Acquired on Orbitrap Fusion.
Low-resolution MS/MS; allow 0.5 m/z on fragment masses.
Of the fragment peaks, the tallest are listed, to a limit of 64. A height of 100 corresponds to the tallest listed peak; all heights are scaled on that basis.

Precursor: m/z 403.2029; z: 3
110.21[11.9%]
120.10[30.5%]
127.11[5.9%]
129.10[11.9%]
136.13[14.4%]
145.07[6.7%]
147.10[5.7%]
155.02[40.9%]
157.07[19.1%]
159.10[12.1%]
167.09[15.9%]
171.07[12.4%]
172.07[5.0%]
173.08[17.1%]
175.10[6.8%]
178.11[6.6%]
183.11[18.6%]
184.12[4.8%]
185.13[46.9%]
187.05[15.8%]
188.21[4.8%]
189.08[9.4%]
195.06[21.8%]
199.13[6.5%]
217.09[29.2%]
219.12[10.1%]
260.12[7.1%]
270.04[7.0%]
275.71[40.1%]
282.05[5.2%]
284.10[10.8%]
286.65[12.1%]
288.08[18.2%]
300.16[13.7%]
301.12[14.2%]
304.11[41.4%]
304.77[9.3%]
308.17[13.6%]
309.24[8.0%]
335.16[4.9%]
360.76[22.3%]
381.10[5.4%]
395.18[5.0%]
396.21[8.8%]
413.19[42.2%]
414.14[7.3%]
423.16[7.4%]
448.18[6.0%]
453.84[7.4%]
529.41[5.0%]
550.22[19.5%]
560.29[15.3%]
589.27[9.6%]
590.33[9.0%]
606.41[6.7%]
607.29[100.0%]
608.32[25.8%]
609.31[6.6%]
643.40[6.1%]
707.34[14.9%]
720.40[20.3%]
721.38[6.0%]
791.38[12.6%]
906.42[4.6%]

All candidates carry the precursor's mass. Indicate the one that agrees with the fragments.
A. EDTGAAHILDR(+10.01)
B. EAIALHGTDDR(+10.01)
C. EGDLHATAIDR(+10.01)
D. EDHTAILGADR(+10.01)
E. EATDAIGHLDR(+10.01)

Option E, EATDAIGHLDR(+10.01). Matched b and y ions stand at 3 for A, 4 for B, 6 for C, 3 for D and 13 for E.

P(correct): 0.99
Peak labels: 607.29 y5, 185.13 y1, 413.19 y3, 304.11 y5++, 275.71 y4++, 608.32 y5 M+1, 360.76 y6++, 720.40 y6, 550.22 y4, 183.11 b2-H2O, 173.08 a2, 167.09 y1-H2O, 301.12 b6++, 300.16 y2, 791.38 y7, 284.10 b3-H2O, 589.27 y5-H2O, 396.21 y7++ or y3-NH3, 453.84 y8++, 414.14 y3 M+1, 721.38 y6 M+1, 282.05 y2-H2O, 395.18 y3-H2O, 906.42 y8